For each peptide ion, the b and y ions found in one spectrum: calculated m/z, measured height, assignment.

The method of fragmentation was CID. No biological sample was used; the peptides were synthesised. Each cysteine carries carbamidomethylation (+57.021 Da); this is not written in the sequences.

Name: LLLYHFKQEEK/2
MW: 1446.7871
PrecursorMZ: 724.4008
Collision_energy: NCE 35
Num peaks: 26
227.175 16 b2
276.155 15 y2
340.259 15 b3
394.229 1 b6^2
405.198 5 y3
458.276 3 b7^2
473.243 20 y7^2
503.323 4 b4
522.305 1 b8^2
533.257 19 y4
554.775 39 y8^2
611.317 100 y9^2
640.382 30 b5
651.348 18 b10^2
661.352 30 y5
667.859 30 y10^2
787.450 25 b6
808.420 53 y6
915.545 16 b7
945.479 77 y7
1043.604 7 b8
1108.542 34 y8
1172.646 46 b9
1221.626 17 y9
1301.689 20 b10
1334.710 1 y10

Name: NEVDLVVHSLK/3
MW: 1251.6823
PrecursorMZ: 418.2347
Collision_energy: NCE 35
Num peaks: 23
147.113 1 y1
174.118 1 y3^2
242.648 2 y4^2
244.093 15 b2
260.197 1 y2
292.182 4 y5^2
341.716 5 y6^2
343.161 4 b3
347.229 1 y3
453.738 1 b8^2
455.771 37 y8^2
458.188 1 b4
484.288 2 y4
505.306 100 y9^2
553.796 4 b10^2
569.827 9 y10^2
571.272 4 b5
583.356 2 y5
670.341 1 b6
682.425 1 y6
769.409 1 b7
795.509 1 y7
910.536 1 y8

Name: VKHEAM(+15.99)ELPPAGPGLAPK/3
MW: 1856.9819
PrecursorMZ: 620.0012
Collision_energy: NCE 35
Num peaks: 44
183.118 1 b3^2
228.171 1 b2
243.158 1 y5^2
244.166 3 y2
283.158 1 b5^2
291.684 1 y6^2
315.203 1 y3
320.195 1 y7^2
356.676 2 b6^2
365.230 1 b3
404.240 5 y9^2
421.197 2 b7^2
428.287 1 y4
452.766 100 y10^2
477.739 77 b8^2
485.308 1 y5
494.272 3 b4
509.308 2 y11^2
526.266 36 b9^2
565.309 2 b5
574.792 5 b10^2
582.361 6 y6
638.821 3 b12^2
639.382 7 y7
647.347 1 y13^2
687.348 1 b13^2
710.420 3 y8
712.345 2 b6
747.387 1 y15^2
772.401 4 b15^2
807.472 27 y9
815.917 8 y16^2
841.387 2 b7
856.445 1 b17^2
879.964 1 y17^2
904.525 40 y10
954.471 51 b8
1017.609 1 y11
1051.524 1 b9
1146.652 1 y12
1276.635 1 b12
1293.687 1 y13
1364.724 1 y14
1373.688 1 b13

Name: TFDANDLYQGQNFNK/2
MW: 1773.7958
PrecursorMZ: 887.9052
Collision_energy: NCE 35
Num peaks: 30
261.156 4 y2
364.150 9 b3
408.224 8 y3
435.187 5 b4
522.267 32 y4
549.230 2 b5
556.280 1 y9^2
613.794 1 y10^2
650.326 9 y5
664.257 16 b6
670.815 3 y11^2
706.334 6 y12^2
707.347 100 y6
763.847 22 y13^2
777.341 16 b7
835.406 66 y7
837.381 3 y14^2
940.405 20 b8
998.469 99 y8
1068.463 21 b9
1111.553 30 y9
1125.485 4 b10
1226.580 23 y10
1253.543 17 b11
1340.623 21 y11
1367.586 12 b12
1411.660 8 y12
1514.655 10 b13
1526.687 7 y13
1628.698 8 b14

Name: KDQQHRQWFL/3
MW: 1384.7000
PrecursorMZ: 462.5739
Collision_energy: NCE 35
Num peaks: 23
132.102 1 y1
244.129 2 b2
279.170 7 y2
319.156 1 b5^2
372.188 1 b3
375.208 1 y5^2
397.207 8 b6^2
461.236 1 b7^2
465.250 1 y3
500.246 1 b4
507.767 1 y7^2
554.276 19 b8^2
571.796 6 y8^2
593.308 1 y4
627.810 100 b9^2
629.310 31 y9^2
637.305 6 b5
749.409 2 y5
793.406 2 b6
886.468 1 y6
921.465 1 b7
1014.527 1 y7
1107.544 1 b8

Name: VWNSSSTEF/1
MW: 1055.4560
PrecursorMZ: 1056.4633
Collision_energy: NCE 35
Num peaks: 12
396.177 1 y3
400.198 4 b3
483.209 2 y4
487.230 5 b4
570.241 8 y5
574.262 13 b5
657.273 9 y6
661.294 6 b6
762.342 16 b7
771.316 23 y7
891.384 100 b8
957.395 3 y8

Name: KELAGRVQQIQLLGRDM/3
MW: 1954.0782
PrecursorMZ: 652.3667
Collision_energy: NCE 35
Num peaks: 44
186.118 1 b3^2
211.097 1 y3^2
250.147 1 b5^2
258.145 2 b2
265.085 1 y2
296.150 1 y5^2
328.198 1 b6^2
371.229 2 b3
416.721 1 y7^2
421.186 1 y3
441.761 2 b8^2
442.266 2 b4
473.263 1 y8^2
478.208 10 y4
499.287 1 b5
505.791 4 b9^2
537.292 1 y9^2
562.333 9 b10^2
591.292 11 y5
601.322 1 y10^2
626.362 10 b11^2
655.389 1 b6
682.904 9 b12^2
704.376 12 y6
728.906 1 y12^2
739.446 7 b13^2
754.457 2 b7
757.417 14 y13^2
767.957 1 b14^2
792.936 27 y14^2
832.435 11 y7
846.007 1 b15^2
849.478 78 y15^2
882.516 2 b8
903.521 2 b16^2
913.999 100 y16^2
945.519 3 y8
1010.574 1 b9
1073.577 1 y9
1123.658 1 b10
1201.636 1 y10
1251.717 1 b11
1300.704 1 y11
1364.801 1 b12

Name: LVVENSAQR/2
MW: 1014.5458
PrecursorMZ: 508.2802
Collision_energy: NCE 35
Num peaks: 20
175.119 6 y1
213.160 38 b2
231.127 1 y4^2
288.148 1 y5^2
303.178 7 y2
312.228 13 b3
352.670 1 y6^2
374.215 9 y3
402.204 46 y7^2
441.271 13 b4
451.738 4 y8^2
461.247 30 y4
555.314 9 b5
575.290 35 y5
642.346 2 b6
704.332 37 y6
713.383 2 b7
803.401 100 y7
841.441 4 b8
902.469 2 y8

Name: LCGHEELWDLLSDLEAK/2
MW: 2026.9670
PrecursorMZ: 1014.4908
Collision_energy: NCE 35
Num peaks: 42
331.143 1 b3
347.193 5 y3
444.755 1 y8^2
460.277 28 y4
468.202 13 b4
502.269 1 y9^2
513.229 1 b8^2
570.743 5 b9^2
575.304 15 y5
595.309 1 y10^2
597.245 28 b5
627.285 5 b10^2
662.336 58 y6
683.827 4 b11^2
716.372 1 y12^2
726.288 49 b6
727.343 20 b12^2
775.420 43 y7
780.893 1 y13^2
784.856 4 b13^2
839.372 73 b7
841.398 12 b14^2
877.933 16 y15^2
888.504 71 y8
905.919 3 b15^2
1003.531 49 y9
1025.451 40 b8
1140.478 55 b9
1189.610 100 y10
1253.562 44 b10
1302.694 50 y11
1366.646 51 b11
1431.737 49 y12
1453.678 10 b12
1560.779 35 y13
1568.705 23 b13
1681.789 10 b14
1697.838 3 y14
1754.859 10 y15
1810.832 15 b15
1881.869 3 b16
1914.890 1 y16

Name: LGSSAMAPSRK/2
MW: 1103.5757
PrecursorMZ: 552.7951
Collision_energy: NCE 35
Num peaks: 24
171.113 2 b2
258.145 4 b3
279.672 1 y5^2
303.214 4 y2
345.177 2 b4
345.192 2 y6^2
380.710 9 y7^2
390.246 2 y3
416.214 10 b5
424.226 20 y8^2
467.742 40 y9^2
487.299 100 y4
496.253 32 y10^2
547.254 7 b6
558.336 44 y5
618.292 9 b7
689.376 68 y6
715.344 1 b8
760.413 25 y7
802.376 4 b9
847.445 7 y8
934.477 4 y9
958.477 10 b10
991.499 4 y10